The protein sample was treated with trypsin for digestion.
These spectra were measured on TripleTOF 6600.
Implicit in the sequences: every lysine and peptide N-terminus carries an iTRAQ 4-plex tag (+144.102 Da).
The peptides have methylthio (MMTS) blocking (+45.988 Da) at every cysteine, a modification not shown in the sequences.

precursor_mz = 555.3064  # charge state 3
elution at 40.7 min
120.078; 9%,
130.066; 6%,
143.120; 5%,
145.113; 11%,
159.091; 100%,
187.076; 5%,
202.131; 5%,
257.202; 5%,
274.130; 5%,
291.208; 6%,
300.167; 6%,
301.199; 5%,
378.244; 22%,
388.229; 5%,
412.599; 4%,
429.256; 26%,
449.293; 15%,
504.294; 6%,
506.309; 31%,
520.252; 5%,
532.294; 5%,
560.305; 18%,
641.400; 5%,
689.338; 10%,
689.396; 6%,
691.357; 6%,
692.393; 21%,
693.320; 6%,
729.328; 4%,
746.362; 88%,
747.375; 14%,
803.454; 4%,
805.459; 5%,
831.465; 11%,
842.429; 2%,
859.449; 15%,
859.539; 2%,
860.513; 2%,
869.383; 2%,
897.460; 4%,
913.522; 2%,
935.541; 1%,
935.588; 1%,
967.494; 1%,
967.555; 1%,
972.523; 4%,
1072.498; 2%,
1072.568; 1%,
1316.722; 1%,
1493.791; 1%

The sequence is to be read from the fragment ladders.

Since the precursor at m/z 555.3064 has charge 3+, its neutral mass is 1662.897 Da.

y series (read from the C-terminus; start 19.018, water plus a proton):
y2 378.244: +359.226 = a gap, perhaps K(+144.10) + S
y(n) 506.309: +128.065 = a gap, perhaps Q, or A + G
y(n) 692.393: +186.084 = W
y(n) 805.459: +113.066 = L/I
From the final y ion to the whole peptide (MH+): 858.45 = a gap, left open

Reading the b ions from the N-terminus, with a proton (1.007) as the start:
b1 202.131: +201.124 = G with the terminal +144.10
b2 301.199: +99.068 = V
b3 429.256: +128.057 = Q
b4 560.305: +131.049 = M
b5 689.338: +129.033 = E
b6 746.362: +57.024 = G
b7 859.449: +113.087 = L/I
b8 972.523: +113.074 = L/I

So far the sequence reads GVQMEGLLW[128.065][359.226], with masses in place of the unread parts. Read L as L or I.

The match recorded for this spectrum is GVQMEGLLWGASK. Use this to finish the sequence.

128.065 = GA (calculated 128.059)
359.226 = SK[+144.1021] (calculated 359.229)
The peptide's calculated mass is 1662.901 Da.

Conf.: confident, 99%
Identified fragments: 159.091 is W immonium | 202.131 is b1 | 301.199 is b2 | 378.244 is y2 | 429.256 is b3 | 506.309 is y4 | 560.305 is b4 | 689.338 is b5 | 692.393 is y5 | 729.328 is b6-NH3 | 746.362 is b6 | 805.459 is y6 | 842.429 is b7-NH3 | 859.449 is b7 | 972.523 is b8